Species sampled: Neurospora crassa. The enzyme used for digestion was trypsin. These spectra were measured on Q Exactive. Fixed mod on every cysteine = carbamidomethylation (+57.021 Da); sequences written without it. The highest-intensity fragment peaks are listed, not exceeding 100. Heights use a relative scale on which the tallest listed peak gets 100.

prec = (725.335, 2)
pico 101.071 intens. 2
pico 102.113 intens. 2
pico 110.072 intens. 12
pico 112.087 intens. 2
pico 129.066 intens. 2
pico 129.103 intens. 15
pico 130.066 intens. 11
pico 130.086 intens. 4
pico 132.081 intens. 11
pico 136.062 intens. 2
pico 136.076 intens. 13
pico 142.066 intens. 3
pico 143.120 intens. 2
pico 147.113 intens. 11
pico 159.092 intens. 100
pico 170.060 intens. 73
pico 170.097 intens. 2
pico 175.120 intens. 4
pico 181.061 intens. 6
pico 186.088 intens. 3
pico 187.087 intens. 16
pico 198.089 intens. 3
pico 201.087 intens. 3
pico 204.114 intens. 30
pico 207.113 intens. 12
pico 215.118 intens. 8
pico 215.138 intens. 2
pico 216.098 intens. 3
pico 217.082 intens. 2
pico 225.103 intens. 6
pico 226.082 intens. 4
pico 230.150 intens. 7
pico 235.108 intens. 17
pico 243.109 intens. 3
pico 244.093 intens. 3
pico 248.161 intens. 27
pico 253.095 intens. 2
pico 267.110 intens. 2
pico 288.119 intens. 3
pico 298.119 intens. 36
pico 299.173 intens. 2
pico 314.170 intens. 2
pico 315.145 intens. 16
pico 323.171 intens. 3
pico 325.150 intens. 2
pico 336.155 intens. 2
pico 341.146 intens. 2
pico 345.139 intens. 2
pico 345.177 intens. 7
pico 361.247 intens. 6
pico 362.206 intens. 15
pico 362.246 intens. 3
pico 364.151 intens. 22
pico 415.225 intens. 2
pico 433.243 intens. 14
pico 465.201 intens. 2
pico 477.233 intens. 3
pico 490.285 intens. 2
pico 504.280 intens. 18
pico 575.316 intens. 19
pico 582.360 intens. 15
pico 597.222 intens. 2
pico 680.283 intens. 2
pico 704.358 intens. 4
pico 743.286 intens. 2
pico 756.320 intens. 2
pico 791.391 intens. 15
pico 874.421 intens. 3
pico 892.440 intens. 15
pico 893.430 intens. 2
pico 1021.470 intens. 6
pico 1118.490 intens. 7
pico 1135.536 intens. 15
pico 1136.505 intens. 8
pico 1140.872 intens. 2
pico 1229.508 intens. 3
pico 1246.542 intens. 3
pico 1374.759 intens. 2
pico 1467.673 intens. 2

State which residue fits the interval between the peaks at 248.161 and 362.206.
Delta = 114.045; match: asparagine (N) (residue mass 114.043).

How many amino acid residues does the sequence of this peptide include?
Its length is 13 residues.

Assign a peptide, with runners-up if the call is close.
WQNETSEAAANTK
Match confidence: confident, 99%

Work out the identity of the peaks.
Imm-W at 159.092 | b_2-NH3 at 298.119 | y_2 at 248.161 | y_6 at 575.316 | y_5 at 504.280 | b_2 at 315.145 | y_8 at 791.391 | y_11 at 1135.536 | y_3 at 362.206 | y_1-H2O at 129.103 | y_9 at 892.440 | y_4 at 433.243 | y_1 at 147.113 | y_2-H2O at 230.150 | y_11-NH3 at 1118.490 | y_3-NH3 at 345.177 | y_10 at 1021.470 | y_7 at 704.358 | y_1-NH3 at 130.086 | int. NE-H2O at 226.082 | y_12-NH3 at 1246.542 | int. NT at 216.098 | int. NE at 244.093 | int. QN at 243.109 | int. SEA at 288.119 | int. AN at 186.088 | int. NT-H2O at 198.089 | y_9-H2O at 874.421 | int. EA at 201.087 | Imm-Q at 101.071 | int. NET at 345.139 | y_4-H2O at 415.225 | int. SE at 217.082

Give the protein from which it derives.
Coatomer subunit gamma (NCU01992, Q7SFN9), residues 173 to 185.